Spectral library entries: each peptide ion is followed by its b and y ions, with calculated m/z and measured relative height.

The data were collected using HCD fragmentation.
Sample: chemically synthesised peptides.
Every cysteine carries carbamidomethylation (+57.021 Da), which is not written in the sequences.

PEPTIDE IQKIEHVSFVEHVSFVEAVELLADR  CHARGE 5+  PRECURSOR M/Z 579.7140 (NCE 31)
175.119	23	y1
237.637	11	y4²⁺
242.150	8	b2
290.146	13	y2
294.179	6	y5²⁺
358.701	2	y6²⁺
361.183	96	y3
370.245	1	b3
375.219	3	b6²⁺
408.235	3	y7²⁺
424.753	7	b7²⁺
468.269	1	b8²⁺
474.267	100	y4
483.261	2	b12³⁺
483.329	2	b4
508.275	2	y9²⁺
516.284	4	b13³⁺
541.803	2	b9²⁺
545.295	10	b14³⁺
587.351	65	y5
591.338	2	b10²⁺
594.318	16	b15³⁺
612.372	2	b5
627.340	17	b16³⁺
670.355	58	b17³⁺
694.034	28	b18³⁺
716.394	57	y6
724.388	7	b12²⁺
724.393	7	y13²⁺
749.430	4	b6
773.922	9	b13²⁺
815.462	3	y7
817.438	10	b14²⁺
848.499	3	b7
886.499	2	y8
890.973	26	b15²⁺
940.507	29	b16²⁺
1005.028	47	b17²⁺
1040.547	46	b18²⁺
1090.081	5	b19²⁺
1154.602	6	b20²⁺

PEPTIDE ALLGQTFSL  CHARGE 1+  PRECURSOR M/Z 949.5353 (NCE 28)
185.128	51	b2
219.134	23	y2
298.213	54	b3
355.234	28	b4
366.202	18	y3
467.250	25	y4
483.293	66	b5
584.340	100	b6
595.309	20	y5
652.330	28	y6
731.409	39	b7
765.414	48	y7
818.441	32	b8
878.498	6	y8

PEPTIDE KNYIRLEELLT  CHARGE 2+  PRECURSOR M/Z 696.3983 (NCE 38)
120.066	34	y1
233.150	29	y2
338.200	5	b5²⁺
394.742	5	b6²⁺
406.208	5	b3
459.264	19	b7²⁺
493.798	1	y8²⁺
519.293	4	b4
523.785	58	b8²⁺
580.327	27	b9²⁺
636.869	2	b10²⁺
675.394	18	b5
717.403	1	y6
788.478	5	b6
873.504	7	y7
917.520	33	b7
986.588	8	y8
1046.563	100	b8
1149.651	15	y9
1159.647	36	b9
1263.694	11	y10
1272.731	1	b10

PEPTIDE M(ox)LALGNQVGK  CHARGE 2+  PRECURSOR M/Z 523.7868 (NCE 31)
147.113	5	y1
204.134	24	y2
261.127	64	b2
303.203	13	y3
332.164	60	b3
358.208	1	y7²⁺
431.261	4	y4
445.248	3	b4
502.269	1	b5
545.304	9	y5
602.326	67	y6
616.312	1	b6
715.410	74	y7
744.371	3	b7
786.447	100	y8
899.531	13	y9

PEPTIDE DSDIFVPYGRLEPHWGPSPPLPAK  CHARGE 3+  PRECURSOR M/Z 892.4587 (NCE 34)
147.113	22	y1
203.066	10	b2
218.150	16	y2
311.700	1	y6²⁺
315.203	80	y3
318.093	100	b3
428.287	3	y4
431.177	44	b4
525.340	5	y5
578.246	17	b5
593.822	1	y11²⁺
622.392	54	y6
642.348	2	y12²⁺
677.314	4	b6
706.870	2	y13²⁺
709.424	3	y7
806.477	10	y8
813.899	3	b14²⁺
863.499	26	y9
869.973	2	y16²⁺
906.939	1	b15²⁺
935.450	2	b16²⁺
951.505	10	y17²⁺
1000.031	29	y18²⁺
1027.492	2	b18²⁺
1049.565	22	y19²⁺
1049.578	22	y10
1123.099	6	y20²⁺
1186.637	1	y11
1283.690	8	y12
1392.679	10	b12
1412.732	2	y13
1489.732	1	b13
1626.791	3	b14
1812.870	1	b15

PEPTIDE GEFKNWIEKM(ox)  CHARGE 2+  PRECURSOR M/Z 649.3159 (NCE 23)
166.053	32	y1
187.071	9	b2
294.148	38	y2
334.140	6	b3
423.191	30	y3
462.235	6	b4
482.750	11	y7²⁺
536.275	16	y4
556.284	100	y8²⁺
566.793	9	b9²⁺
576.278	11	b5
620.805	6	y9²⁺
722.354	14	y5
762.357	15	b6
836.397	32	y6
875.441	33	b7
964.492	9	y7
1004.484	39	b8
1111.560	5	y8
1132.579	23	b9

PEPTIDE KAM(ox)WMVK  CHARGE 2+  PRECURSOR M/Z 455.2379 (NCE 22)
147.113	82	y1
200.139	3	b2
246.181	20	y2
347.175	3	b3
377.222	4	y3
563.301	12	y4
664.295	36	b5
710.336	30	y5
763.363	76	b6
781.374	100	y6

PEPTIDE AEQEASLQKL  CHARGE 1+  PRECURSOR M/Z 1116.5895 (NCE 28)
201.087	11	b2
260.197	36	y2
329.146	72	b3
388.255	53	y3
458.188	59	b4
501.340	58	y4
529.225	77	b5
588.372	100	y5
616.257	90	b6
659.409	70	y6
729.341	91	b7
788.451	26	y7
857.400	89	b8
916.510	49	y8
985.495	27	b9
1045.552	10	y9